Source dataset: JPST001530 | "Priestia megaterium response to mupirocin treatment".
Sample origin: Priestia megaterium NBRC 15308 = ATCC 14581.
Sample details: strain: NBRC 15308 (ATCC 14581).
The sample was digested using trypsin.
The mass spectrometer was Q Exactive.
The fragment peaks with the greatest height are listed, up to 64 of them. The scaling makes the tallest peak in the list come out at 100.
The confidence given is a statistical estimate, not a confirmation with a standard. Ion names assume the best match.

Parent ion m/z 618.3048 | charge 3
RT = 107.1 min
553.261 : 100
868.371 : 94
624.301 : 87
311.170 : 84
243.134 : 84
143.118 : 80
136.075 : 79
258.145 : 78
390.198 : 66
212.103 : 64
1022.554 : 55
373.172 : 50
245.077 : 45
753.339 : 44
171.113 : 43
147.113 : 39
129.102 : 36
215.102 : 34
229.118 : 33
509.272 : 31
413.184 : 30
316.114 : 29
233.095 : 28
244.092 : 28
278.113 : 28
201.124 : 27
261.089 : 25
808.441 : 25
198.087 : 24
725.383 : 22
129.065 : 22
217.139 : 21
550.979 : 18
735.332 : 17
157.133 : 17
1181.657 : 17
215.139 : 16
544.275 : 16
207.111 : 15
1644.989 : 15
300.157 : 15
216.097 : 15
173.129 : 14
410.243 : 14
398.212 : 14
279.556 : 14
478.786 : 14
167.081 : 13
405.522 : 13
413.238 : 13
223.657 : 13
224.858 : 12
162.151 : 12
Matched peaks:
553.261  y(4)
868.371  y(7)
624.301  y(5)
243.134  internal IE
143.118  a(2)
136.075  imm(Y)
258.145  y(2)-H2O
390.198  y(3)
373.172  y(3)-NH3
245.077  internal DE
753.339  y(6)
171.113  b(2)
147.113  y(1)
129.102  y(1)-H2O
229.118  internal ID
316.114  internal DEA
233.095  internal EM-CO
244.092  internal NE
278.113  internal YN
201.124  internal ID-CO
261.089  internal EM
198.087  internal GSA-H2O
735.332  y(6)-H2O
215.139  internal IE-CO
544.275  b(5)
300.157  internal AID
216.097  internal GSA
413.238  b(4)
Candidate sequences: {"GLIEMIGSAIDEAYNEK": 0.99}
Formula: C80H129N19O29S | Calculated mass: 1851.8924 Da | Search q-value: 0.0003 | Organism: Priestia megaterium